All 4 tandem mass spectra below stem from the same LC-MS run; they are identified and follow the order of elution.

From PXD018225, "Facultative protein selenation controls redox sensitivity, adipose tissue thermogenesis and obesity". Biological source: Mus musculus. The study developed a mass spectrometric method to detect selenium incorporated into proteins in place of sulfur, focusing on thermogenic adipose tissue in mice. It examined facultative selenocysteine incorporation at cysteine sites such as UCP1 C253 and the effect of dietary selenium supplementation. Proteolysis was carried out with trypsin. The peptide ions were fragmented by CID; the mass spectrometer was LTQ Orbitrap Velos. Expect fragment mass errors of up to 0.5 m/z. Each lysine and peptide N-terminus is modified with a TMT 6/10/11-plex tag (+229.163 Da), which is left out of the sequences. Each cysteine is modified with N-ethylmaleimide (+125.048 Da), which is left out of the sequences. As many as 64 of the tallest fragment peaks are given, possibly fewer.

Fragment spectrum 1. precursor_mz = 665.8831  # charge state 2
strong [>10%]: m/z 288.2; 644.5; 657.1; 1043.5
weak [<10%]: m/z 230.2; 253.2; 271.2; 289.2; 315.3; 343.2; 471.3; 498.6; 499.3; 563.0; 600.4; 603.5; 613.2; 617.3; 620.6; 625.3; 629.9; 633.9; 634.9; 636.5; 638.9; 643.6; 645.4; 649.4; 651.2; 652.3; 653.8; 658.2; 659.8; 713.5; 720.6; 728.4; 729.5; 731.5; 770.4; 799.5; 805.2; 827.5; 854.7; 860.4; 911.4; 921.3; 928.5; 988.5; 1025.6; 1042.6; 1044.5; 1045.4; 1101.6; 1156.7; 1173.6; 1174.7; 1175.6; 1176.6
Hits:
  LQEQVTDLR: firm, 98%
Backbone bonds with an ion: 8 of 8
Protein: Nucleoprotein TPR (Tpr, F6ZDS4)
Fragment annotation: {"b7": 1043.5, "y2": 288.2, "precursor-H2O^2": 657.1, "b3": 600.4, "b4": 728.4, "y8": 988.5, "b5": 827.5, "b8": 1156.7, "b7 isotope": 1044.5, "b6": 928.5, "y6": 731.5, "b1": 343.2, "y7": 860.4, "b7-H2O": 1025.6, "b4 isotope": 729.5}

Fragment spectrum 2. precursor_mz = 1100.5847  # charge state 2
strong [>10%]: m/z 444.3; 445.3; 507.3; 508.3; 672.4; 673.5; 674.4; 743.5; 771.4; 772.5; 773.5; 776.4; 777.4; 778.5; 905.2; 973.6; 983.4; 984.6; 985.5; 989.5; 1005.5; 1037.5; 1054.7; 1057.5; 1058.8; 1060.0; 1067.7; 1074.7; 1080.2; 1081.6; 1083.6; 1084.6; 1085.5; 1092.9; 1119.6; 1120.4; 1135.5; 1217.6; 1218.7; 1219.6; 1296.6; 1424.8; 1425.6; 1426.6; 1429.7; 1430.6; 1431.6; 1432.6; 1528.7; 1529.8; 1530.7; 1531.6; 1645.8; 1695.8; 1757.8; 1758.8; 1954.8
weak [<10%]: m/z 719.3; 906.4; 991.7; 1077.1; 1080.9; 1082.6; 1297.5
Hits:
  VDIDVPDVNVEGPDMK: firm, 99%
Backbone bonds with an ion: 7 of 15
Protein: AHNAK nucleoprotein (Ahnak, E9Q616)
Fragment annotation: {"b4": 672.4, "b4 isotope": 673.5, "b5": 771.4, "y5": 776.4, "y2": 507.3, "y11": 1429.7, "b7": 983.4, "y9": 1217.6, "y12": 1528.7, "b11": 1424.8, "b2": 444.3, "b11 isotope": 1425.6, "a5": 743.5, "y4": 719.3}

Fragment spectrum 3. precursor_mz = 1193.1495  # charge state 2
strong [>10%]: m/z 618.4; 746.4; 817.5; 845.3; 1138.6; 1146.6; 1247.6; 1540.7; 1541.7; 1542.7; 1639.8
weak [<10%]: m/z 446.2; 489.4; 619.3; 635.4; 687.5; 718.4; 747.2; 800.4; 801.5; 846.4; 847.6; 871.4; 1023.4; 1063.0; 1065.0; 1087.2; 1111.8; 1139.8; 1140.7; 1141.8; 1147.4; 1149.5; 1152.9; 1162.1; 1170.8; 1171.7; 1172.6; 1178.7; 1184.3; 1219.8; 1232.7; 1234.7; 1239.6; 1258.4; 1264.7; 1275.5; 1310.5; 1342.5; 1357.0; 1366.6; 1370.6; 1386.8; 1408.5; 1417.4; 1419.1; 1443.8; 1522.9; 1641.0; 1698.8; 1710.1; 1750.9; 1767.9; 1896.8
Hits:
  MQEQVPGFTPGLAILQVGDR: firm, 99%
Backbone bonds with an ion: 11 of 19
Protein: C-1-tetrahydrofolate synthase, cytoplasmic (Mthfd1, Q922D8)
Fragment annotation: {"y15": 1540.7, "b5": 845.3, "b4": 746.4, "y15 isotope": 1541.7, "y11": 1138.6, "b3": 618.4, "b9": 1247.6, "b8": 1146.6, "y16": 1639.8, "y12": 1239.6, "b5 isotope": 846.4, "y11 isotope": 1139.8, "y14": 1443.8, "a4": 718.4, "b4 isotope": 747.2, "y17": 1767.9, "b14": 1698.8, "y8": 871.4, "b8 isotope": 1147.4, "y7": 800.4, "y16 isotope": 1641.0, "y17-NH3": 1750.9, "b3 isotope": 619.3, "y15-H2O": 1522.9, "y10-H2O": 1023.4, "y13": 1386.8, "y4": 446.2}

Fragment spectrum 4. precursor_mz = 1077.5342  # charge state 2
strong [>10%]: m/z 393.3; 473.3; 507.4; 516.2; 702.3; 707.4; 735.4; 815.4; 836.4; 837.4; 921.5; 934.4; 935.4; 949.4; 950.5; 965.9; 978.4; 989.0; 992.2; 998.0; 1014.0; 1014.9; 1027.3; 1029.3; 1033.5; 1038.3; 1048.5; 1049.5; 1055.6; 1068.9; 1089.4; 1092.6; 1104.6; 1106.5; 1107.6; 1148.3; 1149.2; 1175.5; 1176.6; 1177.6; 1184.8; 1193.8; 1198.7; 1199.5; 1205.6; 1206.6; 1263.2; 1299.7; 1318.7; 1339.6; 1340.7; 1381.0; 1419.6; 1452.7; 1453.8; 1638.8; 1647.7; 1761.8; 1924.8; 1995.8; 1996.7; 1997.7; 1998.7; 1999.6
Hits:
  YNCTIVQYIGELCR: firm, 99%
Backbone bonds with an ion: 10 of 13
Protein: Long-chain fatty acid transport protein 4 (Slc27a4, Q91VE0)
Fragment annotation: {"y9": 1205.6, "b5": 949.4, "y13": 1761.8, "b6": 1048.5, "b7": 1176.6, "b9": 1452.7, "b8": 1339.6, "y7": 978.4, "b4": 836.4, "y8": 1106.5, "y10": 1318.7, "y12": 1647.7, "precursor-H2O^2": 1068.9, "b11": 1638.8, "y6": 815.4, "y11": 1419.6, "y5": 702.3, "y3": 516.2, "b6 isotope": 1049.5, "b2": 507.4, "b4 isotope": 837.4, "a3": 707.4, "y8 isotope": 1107.6, "b5 isotope": 950.5, "b8 isotope": 1340.7, "b9 isotope": 1453.8, "b3": 735.4, "y8-NH3": 1089.4, "y9 isotope": 1206.6, "a5": 921.5, "b7 isotope": 1177.6, "b1": 393.3}